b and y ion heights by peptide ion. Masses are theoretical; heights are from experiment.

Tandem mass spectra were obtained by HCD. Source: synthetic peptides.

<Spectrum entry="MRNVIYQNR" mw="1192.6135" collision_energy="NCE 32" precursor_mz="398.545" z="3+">
<mz>175.119 201.600 251.134 288.149 289.162 290.646 402.192 417.220 501.260 531.794 580.284 614.344 693.368 777.408</mz>
<intensity>20 2 2 10 13 1 57 33 76 1 100 15 5 1</intensity>
<assignment>"y1" "b3^2" "b4^2" "b2" "y2" "y4^2" "b3" "y3" "b4" "y8^2" "y4" "b5" "y5" "b6"</assignment>
</Spectrum>

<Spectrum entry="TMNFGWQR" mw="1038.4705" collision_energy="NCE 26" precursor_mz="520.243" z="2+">
<mz>175.119 233.095 303.178 347.138 347.177 404.198 469.719 489.257 494.207 546.278 551.228 693.347 807.390 938.430</mz>
<intensity>4 25 5 10 1 3 4 7 3 36 1 27 100 3</intensity>
<assignment>"y1" "b2" "y2" "b3" "y5^2" "y6^2" "y7^2" "y3" "b4" "y4" "b5" "y5" "y6" "y7"</assignment>
</Spectrum>

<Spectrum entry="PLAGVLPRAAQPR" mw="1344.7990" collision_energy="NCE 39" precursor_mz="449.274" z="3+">
<mz>175.119 211.144 272.172 282.181 398.233 471.267 532.820 542.305 568.338 624.880</mz>
<intensity>53 21 6 4 9 5 23 18 100 71</intensity>
<assignment>"y1" "b2" "y2" "b3" "y7^2" "y4" "y10^2" "y5" "y11^2" "y12^2"</assignment>
</Spectrum>

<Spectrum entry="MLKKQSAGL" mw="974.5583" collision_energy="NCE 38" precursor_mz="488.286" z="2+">
<mz>132.102 189.123 245.132 260.160 366.224 422.766 475.251 603.346 629.380 716.412 731.441 787.449 844.525</mz>
<intensity>67 79 22 8 15 23 15 62 13 9 100 14 30</intensity>
<assignment>"y1" "y2" "b2" "y3" "y7^2" "y8^2" "y5" "y6" "b5" "b6" "y7" "b7" "y8"</assignment>
</Spectrum>

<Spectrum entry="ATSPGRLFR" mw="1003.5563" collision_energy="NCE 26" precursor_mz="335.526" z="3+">
<mz>173.092 175.119 322.187 324.701 373.227 416.743 435.271 467.267 745.447</mz>
<intensity>7 4 1 4 40 100 2 55 1</intensity>
<assignment>"b2" "y1" "y2" "y5^2" "y6^2" "y7^2" "y3" "y8^2" "y6"</assignment>
</Spectrum>

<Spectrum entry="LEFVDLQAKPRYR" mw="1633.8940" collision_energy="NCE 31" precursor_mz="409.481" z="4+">
<mz>175.119 243.134 296.172 338.182 344.542 360.219 382.884 390.202 395.738 415.907 459.767 464.930 516.309 573.823 591.336 623.357 696.891 719.431 790.468</mz>
<intensity>9 11 3 1 2 4 3 4 14 3 19 3 40 100 6 39 1 1 2</intensity>
<assignment>"y1" "b2" "y4^2" "y2" "y8^3" "y5^2" "y9^3" "b3" "y6^2" "y10^3" "y7^2" "y11^3" "y8^2" "y9^2" "y4" "y10^2" "y11^2" "y5" "y6"</assignment>
</Spectrum>

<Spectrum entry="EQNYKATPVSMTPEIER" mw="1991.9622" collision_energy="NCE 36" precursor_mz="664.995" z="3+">
<mz>175.119 258.108 304.162 322.174 417.246 546.288 643.341 665.837 734.347 744.389 835.394 875.429 962.461 1061.530 1118.548 1158.582</mz>
<intensity>35 4 4 24 16 15 100 4 4 27 10 15 51 10 5 10</intensity>
<assignment>"y1" "b2" "y2" "y5^2" "y3" "y4" "y5" "y12^2" "b6" "y6" "b7" "y7" "y8" "y9" "b10" "y10"</assignment>
</Spectrum>

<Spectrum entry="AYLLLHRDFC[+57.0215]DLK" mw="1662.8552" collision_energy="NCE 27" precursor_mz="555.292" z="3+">
<mz>147.113 235.108 260.197 348.192 375.224 434.264 461.276 491.777 565.311 574.360 602.301 645.327 658.843 682.323 702.840 711.419 715.385 759.382 796.916 953.451 1090.510</mz>
<intensity>8 28 33 13 1 1 4 1 1 1 29 1 52 2 43 1 100 2 14 1 1</intensity>
<assignment>"y1" "b2" "y2" "b3" "y3" "b7^2" "b4" "b8^2" "b9^2" "b5" "y9^2" "b10^2" "y10^2" "y5" "b11^2" "b6" "y11^2" "b12^2" "y12^2" "y7" "y8"</assignment>
</Spectrum>

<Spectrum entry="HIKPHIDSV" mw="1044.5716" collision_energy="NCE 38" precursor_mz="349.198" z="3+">
<mz>118.086 205.118 251.150 307.182 363.724 379.245 421.238 433.229 476.298 613.357</mz>
<intensity>42 6 100 78 13 8 6 2 31 11</intensity>
<assignment>"y1" "y2" "b2" "b5^2" "b6^2" "b3" "b7^2" "y4" "b4" "b5"</assignment>
</Spectrum>

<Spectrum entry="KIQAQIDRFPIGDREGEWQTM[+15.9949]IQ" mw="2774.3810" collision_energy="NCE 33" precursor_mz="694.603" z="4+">
<mz>147.076 242.186 260.160 370.245 399.896 407.196 441.282 477.280 550.814 569.341 589.988 599.341 608.995 652.010 655.883 684.393 714.036 741.907 756.722 790.405 797.452 839.417 877.111 977.511 1047.489 1070.550 1134.580 1185.104 1258.621</mz>
<intensity>81 17 31 11 1 4 4 8 17 3 2 5 3 81 6 2 86 9 100 92 8 46 4 8 3 15 15 7 8</intensity>
<assignment>"y1" "b2" "y2" "b3" "b10^3" "y3" "b4" "b8^2" "b9^2" "b5" "b15^3" "b10^2" "b16^3" "b17^3" "b11^2" "b12^2" "b18^3" "b13^2" "b19^3" "b20^3" "b7" "b21^3" "b22^3" "b17^2" "y17^2" "b18^2" "b19^2" "b20^2" "b21^2"</assignment>
</Spectrum>

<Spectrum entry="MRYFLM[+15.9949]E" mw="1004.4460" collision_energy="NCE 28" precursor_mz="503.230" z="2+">
<mz>148.060 288.149 295.096 299.644 356.186 408.180 429.704 451.212 555.248 598.281 711.365 718.312 858.400 874.413</mz>
<intensity>28 8 37 1 8 5 5 4 1 34 100 1 22 2</intensity>
<assignment>"y1" "b2" "y2" "b4^2" "b5^2" "y3" "b6^2" "b3" "y4" "b4" "b5" "y5" "b6" "y6"</assignment>
</Spectrum>